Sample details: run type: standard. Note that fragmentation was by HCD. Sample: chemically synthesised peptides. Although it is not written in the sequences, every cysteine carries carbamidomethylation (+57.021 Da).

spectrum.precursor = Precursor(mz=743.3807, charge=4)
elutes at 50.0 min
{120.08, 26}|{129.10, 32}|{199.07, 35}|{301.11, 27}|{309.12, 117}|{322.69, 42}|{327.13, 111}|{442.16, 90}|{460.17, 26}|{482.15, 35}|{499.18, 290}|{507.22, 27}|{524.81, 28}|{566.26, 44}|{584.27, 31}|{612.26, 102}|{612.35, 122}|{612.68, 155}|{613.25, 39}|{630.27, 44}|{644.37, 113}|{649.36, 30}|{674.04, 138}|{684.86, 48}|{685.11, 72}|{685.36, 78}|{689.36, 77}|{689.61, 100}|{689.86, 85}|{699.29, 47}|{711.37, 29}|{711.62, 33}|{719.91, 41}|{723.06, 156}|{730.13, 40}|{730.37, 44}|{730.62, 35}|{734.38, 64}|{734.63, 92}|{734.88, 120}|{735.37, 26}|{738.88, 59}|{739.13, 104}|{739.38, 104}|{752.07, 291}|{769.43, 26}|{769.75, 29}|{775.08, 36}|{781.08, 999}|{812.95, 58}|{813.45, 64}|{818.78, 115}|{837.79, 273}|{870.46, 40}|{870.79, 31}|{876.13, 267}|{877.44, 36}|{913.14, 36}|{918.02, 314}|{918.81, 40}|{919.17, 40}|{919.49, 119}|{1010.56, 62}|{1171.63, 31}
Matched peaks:
- y(20)+++, 781.08
- y(15)++, 918.02
- y(19)+++, 752.07
- b(5)-H2O+, 499.18
- y(22)+++, 837.79
- y(23)+++, 876.13
- y(18)+++, 723.06
- y(15)+++ M+1, 612.68
- y(17)+++, 674.04
- y(15)+++, 612.35
- y(21)+++, 818.78
- y(6)+, 644.37
- b(3)-H2O+, 327.13
- p-NH3++++, 739.13
- p-NH3++++ M+1, 739.38
- b(6)-H2O+, 612.26
- y(24)++++ M+1, 689.61
- b(4)-H2O+, 442.16
- y(24)++++ M+2, 689.86
- y(24)++++, 689.36
- y(13)++ M+1, 813.45
- y(17)++, 1010.56
- p-H2O++++, 738.88
- y(13)++, 812.95
- b(7)-H2O+, 699.29
- b(6)+, 630.27
- y(6)++, 322.69
- y(12)++, 719.91
- y(24)+++, 918.81
- b(6)-NH3+, 613.25
- b(2)-H2O+, 199.07
- y(9)++, 524.81
- int(QDG), 301.11
- b(4)+, 460.17
- imm. F, 120.08
First choice: ESQDGLSSFGQPLWFKDLYKPLSATR [0.99]
PTMs: none | Molecular formula: C136H204N34O41 | Precursor error: +0.5 ppm | Explained intensity: 77% | Backbone bonds with an ion: 13 of 25